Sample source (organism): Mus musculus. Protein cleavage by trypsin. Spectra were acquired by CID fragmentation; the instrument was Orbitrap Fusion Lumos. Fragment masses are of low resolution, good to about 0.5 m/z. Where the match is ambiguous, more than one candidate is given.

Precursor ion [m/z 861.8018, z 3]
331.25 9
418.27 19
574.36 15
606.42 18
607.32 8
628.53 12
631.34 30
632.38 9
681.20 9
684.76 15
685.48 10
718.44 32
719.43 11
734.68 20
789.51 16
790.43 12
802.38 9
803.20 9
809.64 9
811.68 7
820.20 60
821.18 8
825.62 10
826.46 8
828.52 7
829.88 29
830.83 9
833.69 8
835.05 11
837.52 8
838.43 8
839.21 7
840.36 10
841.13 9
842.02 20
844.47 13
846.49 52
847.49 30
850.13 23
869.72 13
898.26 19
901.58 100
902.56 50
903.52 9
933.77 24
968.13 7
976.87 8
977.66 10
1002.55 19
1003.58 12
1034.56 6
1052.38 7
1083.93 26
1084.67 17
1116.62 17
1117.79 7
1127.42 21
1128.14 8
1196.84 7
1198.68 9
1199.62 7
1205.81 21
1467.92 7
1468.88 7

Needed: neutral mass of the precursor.
2582.384 Da, obtained as 3 × (m/z − 1.00728).

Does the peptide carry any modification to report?
Yes. What should be reported: a TMT 6/10/11-plex tag on the N-terminus.

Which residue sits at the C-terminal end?
Arginine, written R.

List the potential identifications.
  [TMT6plex]-SSTTPVVPAEGLVNGVGASGGVSGVR | 99%

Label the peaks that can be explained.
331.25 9 y3
418.27 19 y4
574.36 15 y6
606.42 18 b4
607.32 8 b4 iso1
628.53 12 b11²⁺
631.34 30 y7
632.38 9 y7 iso1
681.20 9 none
684.76 15 none
685.48 10 none
718.44 32 y8
719.43 11 y8 iso1
734.68 20 b13²⁺
789.51 16 y9
790.43 12 none
802.38 9 b6
803.20 9 none
809.64 9 none
811.68 7 none
820.20 60 b15²⁺
821.18 8 none
825.62 10 none
826.46 8 none
828.52 7 y10-H2O
829.88 29 none
830.83 9 none
833.69 8 none
835.05 11 none
837.52 8 none
838.43 8 none
839.21 7 none
840.36 10 none
841.13 9 none
842.02 20 y19²⁺
844.47 13 none
846.49 52 y10
847.49 30 y10 iso1
850.13 23 none
869.72 13 b16²⁺
898.26 19 b17²⁺
901.58 100 b7
902.56 50 b7 iso1
903.52 9 none
933.77 24 b18²⁺
968.13 7 b19-H2O²⁺
976.87 8 none
977.66 10 none
1002.55 19 y12
1003.58 12 y12 iso1
1034.56 6 none
1052.38 7 none
1083.93 26 b22²⁺
1084.67 17 none
1116.62 17 y13
1117.79 7 y13 iso1
1127.42 21 b23²⁺
1128.14 8 none
1196.84 7 none
1198.68 9 b10
1199.62 7 b10 iso1
1205.81 21 none
1467.92 7 b13
1468.88 7 b13 iso1

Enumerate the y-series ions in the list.
y3, y4, y6, y7, y8, y9, y10, y12, y13 and y19.

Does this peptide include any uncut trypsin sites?
Missed cleavages: none.